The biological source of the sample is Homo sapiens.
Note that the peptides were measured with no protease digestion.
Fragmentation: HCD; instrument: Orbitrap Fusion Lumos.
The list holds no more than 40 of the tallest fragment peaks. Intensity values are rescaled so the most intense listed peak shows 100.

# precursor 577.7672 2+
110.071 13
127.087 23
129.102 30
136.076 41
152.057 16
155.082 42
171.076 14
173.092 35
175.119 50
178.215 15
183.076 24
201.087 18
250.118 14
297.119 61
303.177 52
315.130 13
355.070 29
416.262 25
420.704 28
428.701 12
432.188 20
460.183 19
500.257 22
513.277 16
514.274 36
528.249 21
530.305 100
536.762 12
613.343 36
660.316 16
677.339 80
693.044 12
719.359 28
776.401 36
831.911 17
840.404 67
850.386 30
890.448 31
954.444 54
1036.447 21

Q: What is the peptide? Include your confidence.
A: EANYM(+15.99)NLQR, 99%

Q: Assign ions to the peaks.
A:
m/z 175.12: y1
m/z 303.18: y2
m/z 416.26: y3
m/z 530.31: y4
m/z 677.34: y5
m/z 840.40: y6
m/z 420.70: y6^2+
m/z 954.44: y7
m/z 201.09: b2
m/z 315.13: b3
m/z 513.28: y4-17
m/z 613.34: y5-64
m/z 660.32: y5-17
m/z 776.40: y6-64
m/z 890.45: y7-64
m/z 183.08: b2-18
m/z 297.12: b3-18
m/z 460.18: b4-18
m/z 173.09: a2
m/z 136.08: immonium Y

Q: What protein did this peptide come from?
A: Complement C3 (C3, P01024), residues 1177 to 1185.